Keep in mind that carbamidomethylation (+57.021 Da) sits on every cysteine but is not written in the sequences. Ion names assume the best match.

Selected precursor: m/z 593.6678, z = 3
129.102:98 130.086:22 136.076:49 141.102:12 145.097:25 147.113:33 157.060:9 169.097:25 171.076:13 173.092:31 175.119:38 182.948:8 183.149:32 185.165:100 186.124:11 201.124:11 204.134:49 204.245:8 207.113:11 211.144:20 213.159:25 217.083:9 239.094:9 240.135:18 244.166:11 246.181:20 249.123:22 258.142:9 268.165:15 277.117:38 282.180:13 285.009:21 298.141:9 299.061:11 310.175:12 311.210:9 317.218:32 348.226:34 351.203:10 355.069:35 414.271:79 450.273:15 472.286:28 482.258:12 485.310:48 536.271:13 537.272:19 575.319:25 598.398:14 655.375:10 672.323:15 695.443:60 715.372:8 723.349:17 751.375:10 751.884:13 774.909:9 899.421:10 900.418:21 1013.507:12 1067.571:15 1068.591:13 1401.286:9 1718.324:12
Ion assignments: 129.102 is y1-H2O; 130.086 is y1-NH3; 147.113 is y1; 185.165 is a2; 213.159 is b2; 240.135 is int(APA); 246.181 is y2; 268.165 is int(PAV); 282.180 is int(API); 298.141 is int(EAP); 317.218 is y3; 348.226 is y7^2+; 414.271 is y4; 450.273 is int(PIAPA); 485.310 is y5; 695.443 is y7; 774.909 is y15-H2O^2+; 1013.507 is b9; 1067.571 is y11
Sequence: VLEEKLGDEAPIAPAVK
P(correct): 0.99
Molecular formula: C80H135N19O26
Calculated monoisotopic mass: 1777.9826 Da
Error: -0.6 ppm
Bond coverage: 9 of 16
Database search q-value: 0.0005
Order not shown by the fragments: V1-L2, E3-L6, G7-E9, P11-I12

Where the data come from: Proteins were digested with trypsin. Acquisition: HCD on Q Exactive.